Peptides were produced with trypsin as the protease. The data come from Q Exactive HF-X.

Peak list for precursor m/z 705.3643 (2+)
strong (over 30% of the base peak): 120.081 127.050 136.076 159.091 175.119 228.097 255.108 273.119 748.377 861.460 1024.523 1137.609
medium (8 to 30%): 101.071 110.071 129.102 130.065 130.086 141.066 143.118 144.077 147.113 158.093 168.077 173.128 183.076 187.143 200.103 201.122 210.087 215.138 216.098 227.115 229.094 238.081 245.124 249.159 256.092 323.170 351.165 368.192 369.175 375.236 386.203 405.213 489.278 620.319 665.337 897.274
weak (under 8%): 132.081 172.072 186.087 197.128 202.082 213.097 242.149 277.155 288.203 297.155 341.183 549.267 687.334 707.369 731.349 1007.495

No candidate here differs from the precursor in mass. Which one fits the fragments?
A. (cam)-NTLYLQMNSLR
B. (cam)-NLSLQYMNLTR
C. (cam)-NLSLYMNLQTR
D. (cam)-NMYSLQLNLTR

Candidate A, (cam)-NTLYLQMNSLR. The b and y ions that match come to 13 for A, 2 for B, 2 for C and 2 for D.

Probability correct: 0.90
Annotated peaks:
- y1 +R, 175.119
- y2 +L, 288.203
- y3 +S, 375.236
- y4 +N, 489.278
- y5 +M, 620.319
- y6 +Q, 748.377
- y7 +L, 861.460
- y8 +Y, 1024.523
- y9 +L, 1137.609
- b1 +(cam)-N, 172.072
- b2 +T, 273.119
- b3 +L, 386.203
- b4 +Y, 549.267
- y1-NH3, 158.093
- y6-NH3, 731.349
- y8-NH3, 1007.495
- b2-H2O, 255.108
- b2-NH3, 256.092
- b3-H2O, 368.192
- b3-NH3, 369.175
- a1, 144.077
- a2, 245.124
- internal SL-CO, 173.128
- internal TL-CO, 187.143
- internal TL-H2O, 197.128
- internal SL, 201.122
- internal NS, 202.082
- internal TL, 215.138
- internal LQ, 242.149
- internal LY-CO, 249.159
- internal LY, 277.155
- internal YLQ, 405.213
- immonium Q, 101.071
- immonium Y, 136.076